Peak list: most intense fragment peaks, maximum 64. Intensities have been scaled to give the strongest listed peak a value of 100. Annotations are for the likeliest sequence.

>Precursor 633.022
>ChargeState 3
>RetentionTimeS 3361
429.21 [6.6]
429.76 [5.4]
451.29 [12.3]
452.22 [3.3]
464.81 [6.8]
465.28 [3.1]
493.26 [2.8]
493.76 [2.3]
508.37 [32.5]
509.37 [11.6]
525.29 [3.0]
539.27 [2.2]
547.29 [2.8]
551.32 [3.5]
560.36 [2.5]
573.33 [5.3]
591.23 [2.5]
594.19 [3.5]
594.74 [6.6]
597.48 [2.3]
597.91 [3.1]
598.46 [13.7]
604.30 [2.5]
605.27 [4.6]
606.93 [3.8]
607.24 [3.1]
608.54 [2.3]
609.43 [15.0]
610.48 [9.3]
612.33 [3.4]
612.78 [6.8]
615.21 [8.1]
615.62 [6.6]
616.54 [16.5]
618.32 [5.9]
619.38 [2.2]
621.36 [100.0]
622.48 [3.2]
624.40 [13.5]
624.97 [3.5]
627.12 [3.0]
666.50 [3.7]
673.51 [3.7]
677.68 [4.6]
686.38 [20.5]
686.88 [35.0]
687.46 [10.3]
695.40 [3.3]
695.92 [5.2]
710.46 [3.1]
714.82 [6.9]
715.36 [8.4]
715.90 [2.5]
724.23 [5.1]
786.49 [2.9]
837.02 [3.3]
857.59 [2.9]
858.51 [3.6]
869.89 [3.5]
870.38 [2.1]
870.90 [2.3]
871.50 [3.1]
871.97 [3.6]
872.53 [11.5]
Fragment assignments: 451.29 y1 +K[TMTpro], 508.37 y2 +G, 609.43 y3 +T, 710.46 y4 +T, 786.49 b5, 857.59 b6 +A, 686.38 b12-H2O++, 452.22 y1 isotope, 509.37 y2 isotope
Suggested sequence: [TMTpro]-EAPALAAGDSTTGK[TMTpro]
Match probability: 99%
Theoretical neutral mass: 1896.0450 Da; Explained intensity: 21%; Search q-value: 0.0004; Protein match: Putative lipoprotein (KY5_3119c, A0A291Q9G3); Precursor neutral mass: 1896.044 Da

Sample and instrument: Sample species: Streptomyces formicae. Experimental condition: material: whole-cell biomass; medium: SFM agar; time: 5 days growth. Proteolysis was carried out with trypsin. Note that the data were acquired on Orbitrap Eclipse with CID fragmentation. Fragments were measured at unit resolution, so match them within 0.5 m/z.